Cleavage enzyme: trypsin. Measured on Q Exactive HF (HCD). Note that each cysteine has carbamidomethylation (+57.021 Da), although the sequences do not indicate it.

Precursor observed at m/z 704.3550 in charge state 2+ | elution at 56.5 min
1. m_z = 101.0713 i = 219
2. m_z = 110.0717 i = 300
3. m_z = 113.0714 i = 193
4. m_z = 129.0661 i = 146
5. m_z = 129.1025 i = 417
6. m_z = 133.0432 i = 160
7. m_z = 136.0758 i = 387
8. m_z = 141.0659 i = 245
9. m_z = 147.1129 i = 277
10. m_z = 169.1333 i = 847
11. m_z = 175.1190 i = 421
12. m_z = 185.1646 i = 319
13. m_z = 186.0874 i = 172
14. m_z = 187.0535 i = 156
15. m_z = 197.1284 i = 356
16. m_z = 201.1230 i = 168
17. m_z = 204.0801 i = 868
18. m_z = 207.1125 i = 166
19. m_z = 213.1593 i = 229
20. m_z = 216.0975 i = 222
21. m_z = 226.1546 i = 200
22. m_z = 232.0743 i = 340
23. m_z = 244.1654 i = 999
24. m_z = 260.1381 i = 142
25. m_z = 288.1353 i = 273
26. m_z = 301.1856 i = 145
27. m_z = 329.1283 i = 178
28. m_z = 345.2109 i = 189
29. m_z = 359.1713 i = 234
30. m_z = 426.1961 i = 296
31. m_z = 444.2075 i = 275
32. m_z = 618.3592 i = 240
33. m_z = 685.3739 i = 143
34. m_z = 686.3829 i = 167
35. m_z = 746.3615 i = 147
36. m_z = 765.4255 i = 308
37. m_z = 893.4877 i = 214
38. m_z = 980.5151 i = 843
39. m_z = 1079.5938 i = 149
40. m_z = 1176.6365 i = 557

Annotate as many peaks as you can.
175.12 -> y1 +R, 618.36 -> y6, 765.43 -> y7 +F, 893.49 -> y8 +Q, 980.52 -> y9 +S, 1079.59 -> y10 +V, 1176.64 -> y11 +P, 232.07 -> b2 +CA, 329.13 -> b3 +P, 133.04 -> a1, 204.08 -> a2, 101.07 -> imm. Q

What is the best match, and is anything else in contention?
#1 CAPVSQFATLSAR - very high, 99%